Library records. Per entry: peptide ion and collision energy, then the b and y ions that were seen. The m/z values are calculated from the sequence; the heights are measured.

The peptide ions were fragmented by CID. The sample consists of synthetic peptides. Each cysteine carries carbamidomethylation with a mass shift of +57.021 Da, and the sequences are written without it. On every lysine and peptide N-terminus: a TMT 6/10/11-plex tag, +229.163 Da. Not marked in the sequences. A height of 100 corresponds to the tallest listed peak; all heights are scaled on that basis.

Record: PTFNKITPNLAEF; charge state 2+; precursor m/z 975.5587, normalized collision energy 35
(428.271) 9 b2, (479.250) 3 y4, (575.339) 6 b3, (580.366) 40 b6 2+, (593.293) 6 y5,
(630.889) 23 b7 2+, (631.371) 71 y9 2+, (679.416) 6 b8 2+, (688.393) 9 y10 2+, (689.382) 9 b4,
(690.346) 34 y6, (736.437) 91 b9 2+, (761.927) 9 y11 2+, (791.393) 11 y7, (792.979) 37 b10 2+,
(812.451) 14 y12 2+, (904.477) 9 y8, (1046.640) 17 b5, (1159.724) 26 b6, (1260.772) 46 b7,
(1261.735) 100 y9, (1375.778) 3 y10, (1522.847) 3 y11

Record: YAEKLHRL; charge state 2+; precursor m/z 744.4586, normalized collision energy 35
(288.203) 4 y2, (393.234) 7 b1, (425.262) 9 y3, (448.306) 8 y5 2+, (464.271) 4 b2,
(512.827) 3 y6 2+, (532.331) 3 b5 2+, (538.346) 6 y4, (548.345) 6 y7 2+, (593.313) 27 b3,
(600.861) 21 b6 2+, (678.911) 100 b7 2+, (895.604) 20 y5, (950.571) 9 b4, (1024.646) 5 y6,
(1063.655) 10 b5, (1095.684) 15 y7, (1200.714) 10 b6

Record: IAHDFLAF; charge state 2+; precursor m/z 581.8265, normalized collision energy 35
(237.123) 1 y2, (333.692) 13 b4 2+, (350.207) 1 y3, (407.226) 59 b5 2+, (414.291) 1 b2,
(463.768) 93 b6 2+, (497.276) 1 y4, (499.287) 100 b7 2+, (551.350) 4 b3, (666.377) 4 b4,
(813.446) 6 b5, (926.530) 3 b6

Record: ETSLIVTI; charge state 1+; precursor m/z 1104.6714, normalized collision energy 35
(359.213) 2 b1, (460.260) 4 b2, (547.292) 12 b3, (660.377) 48 b4, (773.461) 93 b5,
(872.529) 100 b6, (973.577) 42 b7